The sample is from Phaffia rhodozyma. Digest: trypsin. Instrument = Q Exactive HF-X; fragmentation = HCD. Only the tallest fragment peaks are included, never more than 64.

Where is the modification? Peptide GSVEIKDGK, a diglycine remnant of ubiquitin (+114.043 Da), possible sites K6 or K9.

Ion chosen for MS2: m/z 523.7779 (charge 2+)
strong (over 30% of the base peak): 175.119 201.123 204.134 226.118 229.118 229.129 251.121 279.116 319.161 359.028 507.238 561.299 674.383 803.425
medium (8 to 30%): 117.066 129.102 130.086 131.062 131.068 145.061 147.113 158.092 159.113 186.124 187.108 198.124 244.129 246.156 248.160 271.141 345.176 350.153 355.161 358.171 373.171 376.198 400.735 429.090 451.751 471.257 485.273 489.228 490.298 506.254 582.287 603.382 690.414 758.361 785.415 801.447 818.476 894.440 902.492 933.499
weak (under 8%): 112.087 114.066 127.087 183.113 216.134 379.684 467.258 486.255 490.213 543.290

Site = K6; peptide = GSVEIK[+114.0429]DGK. For y1 at 147.113, y2 at 204.134 and y3 at 319.161, K6 gives a match and placement on K9 gives none.

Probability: 0.99
Ions assigned: a2 117.066, y1-H2O 129.102, y1-NH3 130.086, b2 145.061, y1 147.113, y2-H2O 186.124, y2-NH3 187.108, y2 204.134, a3 216.134, b3-H2O 226.118, b3 244.129, y3 319.161, a4 345.176, b4-H2O 355.161, b4 373.171, y7(2+) 451.751, int(EIK[+114.0429]-H2O) 467.258, int(IK[+114.0429]D) 471.257, int(EIK[+114.0429]) 485.273, b5 486.255, y4-H2O 543.290, y4 561.299, y5 674.383, y6-H2O 785.415, y6 803.425, y7 902.492